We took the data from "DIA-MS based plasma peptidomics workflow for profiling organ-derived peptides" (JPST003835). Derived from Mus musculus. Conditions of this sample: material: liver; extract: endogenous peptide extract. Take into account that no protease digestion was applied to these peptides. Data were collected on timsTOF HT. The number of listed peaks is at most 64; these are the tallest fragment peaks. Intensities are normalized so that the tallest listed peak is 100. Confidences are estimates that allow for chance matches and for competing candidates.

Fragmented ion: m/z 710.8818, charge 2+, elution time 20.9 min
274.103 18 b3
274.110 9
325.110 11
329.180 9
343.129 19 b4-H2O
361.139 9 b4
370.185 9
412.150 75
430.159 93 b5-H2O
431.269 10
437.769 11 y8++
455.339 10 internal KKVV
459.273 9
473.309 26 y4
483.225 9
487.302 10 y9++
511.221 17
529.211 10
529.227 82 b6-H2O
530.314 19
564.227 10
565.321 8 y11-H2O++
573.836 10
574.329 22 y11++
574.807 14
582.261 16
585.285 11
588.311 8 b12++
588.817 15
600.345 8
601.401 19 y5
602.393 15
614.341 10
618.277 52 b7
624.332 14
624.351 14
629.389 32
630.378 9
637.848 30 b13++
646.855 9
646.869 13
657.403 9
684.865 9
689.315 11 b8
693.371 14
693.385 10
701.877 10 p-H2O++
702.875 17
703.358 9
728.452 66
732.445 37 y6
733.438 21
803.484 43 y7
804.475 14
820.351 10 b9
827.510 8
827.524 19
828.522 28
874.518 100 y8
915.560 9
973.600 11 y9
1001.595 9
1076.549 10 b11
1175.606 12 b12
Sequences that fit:
* [+42.0106]-SGSSSVAAMKKVVQ (confidence 99%)
PTMs: acetylation on the N-terminus | Elemental formula: C59H105N17O21S | Calculated monoisotopic mass: 1419.7392 Da | Mass error: +7.0 ppm | Intensity explained: 51% | Backbone bonds with an ion: 11 of 13 | Protein's organism: Mus musculus | Precursor neutral mass: 1419.749 Da